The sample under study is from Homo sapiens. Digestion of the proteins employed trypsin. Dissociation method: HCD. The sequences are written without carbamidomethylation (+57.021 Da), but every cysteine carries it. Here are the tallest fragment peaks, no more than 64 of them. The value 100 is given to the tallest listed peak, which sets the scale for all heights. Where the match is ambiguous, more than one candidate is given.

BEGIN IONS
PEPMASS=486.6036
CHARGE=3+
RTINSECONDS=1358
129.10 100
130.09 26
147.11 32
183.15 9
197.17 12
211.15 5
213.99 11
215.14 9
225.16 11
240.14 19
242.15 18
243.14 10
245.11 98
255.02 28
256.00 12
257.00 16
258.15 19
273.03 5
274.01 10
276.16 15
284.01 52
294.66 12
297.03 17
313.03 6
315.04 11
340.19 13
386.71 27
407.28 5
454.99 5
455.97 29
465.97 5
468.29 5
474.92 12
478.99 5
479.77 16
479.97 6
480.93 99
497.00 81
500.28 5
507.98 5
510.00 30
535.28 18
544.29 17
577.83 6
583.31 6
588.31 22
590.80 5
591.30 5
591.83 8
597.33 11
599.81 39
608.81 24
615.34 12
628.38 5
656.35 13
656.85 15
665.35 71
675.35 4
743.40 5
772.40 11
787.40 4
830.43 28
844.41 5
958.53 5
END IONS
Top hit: KLEEKSQEPLEK (almost certain)
Modified residues: none
Monoisotopic mass: 1456.7773 Da
Precursor mass error: +8.0 ppm
Bonds covered: 10 of 11
Source protein: Probable guanine nucleotide exchange factor MCF2L2 (MCF2L2, Q86YR7)
Protein positions: 365-376
Protein's organism: Homo sapiens
Fragment assignments: [(147.11, "y(1)"), (276.16, "y(2)"), (615.34, "y(5)"), (743.40, "y(6)"), (830.43, "y(7)"), (958.53, "y(8)"), (479.77, "y(8)^2+"), (544.29, "y(9)^2+"), (608.81, "y(10)^2+"), (665.35, "y(11)^2+"), (500.28, "b(4)"), (628.38, "b(5)"), (535.28, "b(9)^2+"), (591.83, "b(10)^2+"), (656.35, "b(11)^2+"), (129.10, "y(1)-H2O"), (130.09, "y(1)-NH3"), (258.15, "y(2)-H2O"), (468.29, "y(4)-H2O"), (597.33, "y(5)-H2O"), (599.81, "y(10)-H2O^2+"), (656.85, "y(11)-NH3^2+"), (225.16, "b(2)-NH3"), (583.31, "b(10)-NH3^2+"), (480.93, "parent-NH3^3+"), (183.15, "int PL-CO"), (211.15, "int PL"), (215.14, "int LE-CO"), (243.14, "int LE"), (340.19, "int EPL")]